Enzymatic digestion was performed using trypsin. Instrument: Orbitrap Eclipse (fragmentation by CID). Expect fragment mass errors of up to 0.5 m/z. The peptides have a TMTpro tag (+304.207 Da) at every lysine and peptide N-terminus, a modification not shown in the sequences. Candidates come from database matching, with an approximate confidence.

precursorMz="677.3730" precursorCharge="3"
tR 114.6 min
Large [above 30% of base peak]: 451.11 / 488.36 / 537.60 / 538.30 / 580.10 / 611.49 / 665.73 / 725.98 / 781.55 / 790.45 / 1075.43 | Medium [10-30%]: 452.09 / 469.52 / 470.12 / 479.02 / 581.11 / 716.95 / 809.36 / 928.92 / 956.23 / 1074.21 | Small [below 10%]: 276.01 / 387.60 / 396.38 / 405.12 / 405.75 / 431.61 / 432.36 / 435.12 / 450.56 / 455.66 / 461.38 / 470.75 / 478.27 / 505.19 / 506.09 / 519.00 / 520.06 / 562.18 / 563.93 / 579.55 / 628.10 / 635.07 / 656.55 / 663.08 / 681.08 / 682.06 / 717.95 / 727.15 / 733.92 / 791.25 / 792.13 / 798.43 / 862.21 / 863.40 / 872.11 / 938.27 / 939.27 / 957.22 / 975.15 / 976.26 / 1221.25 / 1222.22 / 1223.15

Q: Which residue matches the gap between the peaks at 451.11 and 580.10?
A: Measured gap 128.99 versus residue mass 129.04: a match to glutamate (E).

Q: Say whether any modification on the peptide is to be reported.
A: No modifications to list.

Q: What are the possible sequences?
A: NEADQLVFQTEK
Probability correct: 99%
Also possible: -

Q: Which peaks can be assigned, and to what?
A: 725.98 = b_10++, 781.55 = b_11-H2O++, 451.11 = y_1, 537.60 = b_7++, 488.36 = b_6++, 611.49 = b_8++, 790.45 = b_11++, 580.10 = y_2, 716.95 = b_10-H2O++ or b_4-NH3, 1074.21 = b_7, 479.02 = b_6-H2O++ or y_5++, 452.09 = y_1 isotope, 581.11 = y_2 isotope, 956.23 = y_5, 809.36 = y_4, 938.27 = y_5-H2O, 957.22 = y_5 isotope, 862.21 = b_5, 1221.25 = b_8, 975.15 = b_6, 405.12 = y_4++, 863.40 = b_5 isotope, 681.08 = y_3, 520.06 = a_2, 562.18 = y_2-H2O

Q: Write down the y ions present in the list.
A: y1, y2, y3, y4 and y5.

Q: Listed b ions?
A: b5, b6, b7, b8, b10 and b11.